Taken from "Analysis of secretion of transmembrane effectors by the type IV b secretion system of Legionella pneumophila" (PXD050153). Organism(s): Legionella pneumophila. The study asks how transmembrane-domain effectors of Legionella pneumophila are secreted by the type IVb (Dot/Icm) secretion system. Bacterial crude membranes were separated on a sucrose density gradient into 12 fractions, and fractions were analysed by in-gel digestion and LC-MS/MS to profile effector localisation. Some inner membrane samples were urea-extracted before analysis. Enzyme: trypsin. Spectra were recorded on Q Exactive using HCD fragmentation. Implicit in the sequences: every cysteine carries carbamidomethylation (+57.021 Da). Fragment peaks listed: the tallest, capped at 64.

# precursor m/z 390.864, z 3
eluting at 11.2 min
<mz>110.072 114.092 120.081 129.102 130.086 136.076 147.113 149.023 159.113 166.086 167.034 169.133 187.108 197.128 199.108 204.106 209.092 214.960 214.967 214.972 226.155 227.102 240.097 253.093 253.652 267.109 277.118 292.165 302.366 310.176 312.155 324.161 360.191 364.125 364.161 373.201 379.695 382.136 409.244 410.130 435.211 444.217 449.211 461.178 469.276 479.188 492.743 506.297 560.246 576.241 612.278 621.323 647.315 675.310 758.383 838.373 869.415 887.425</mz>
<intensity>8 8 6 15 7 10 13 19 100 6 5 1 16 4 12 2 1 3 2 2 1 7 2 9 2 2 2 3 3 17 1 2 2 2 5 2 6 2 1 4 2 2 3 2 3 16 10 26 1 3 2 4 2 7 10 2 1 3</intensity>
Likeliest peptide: SVPEHDPVYK (confidence 99%)
Molecular formula: C53H79N13O17
Backbone bonds with an ion: 8 of 9
From protein: ATP-dependent zinc metalloprotease FtsH (ftsH, A0AAN5T7W4)
Species: Legionella pneumophila
Order taken from the database: S1-V2
Peak assignments: immonium H (110.072); y1-H2O (129.102); y1-NH3 (130.086); immonium Y (136.076); y1 (147.113); a2 (159.113); int VP-CO (169.133); b2 (187.108); int VP (197.128); int PE-CO (199.108); int PE-H2O (209.092); int PE (227.102); int HD (253.093); y4²⁺ (253.652); int EH (267.109); y2-H2O (292.165); y2 (310.176); int DPV (312.155); int PVY (360.191); int EHD-H2O (364.125); int PEH (364.161); y6²⁺ (379.695); int EHD (382.136); y3 (409.244); y7-H2O²⁺ (435.211); y7²⁺ (444.217); int HDPV (449.211); int PEHD (479.188); y8²⁺ (492.743); y4 (506.297); int PEHDP (576.241); y5 (621.323); int PEHDPV (675.310); y6 (758.383); y7-H2O (869.415); y7 (887.425)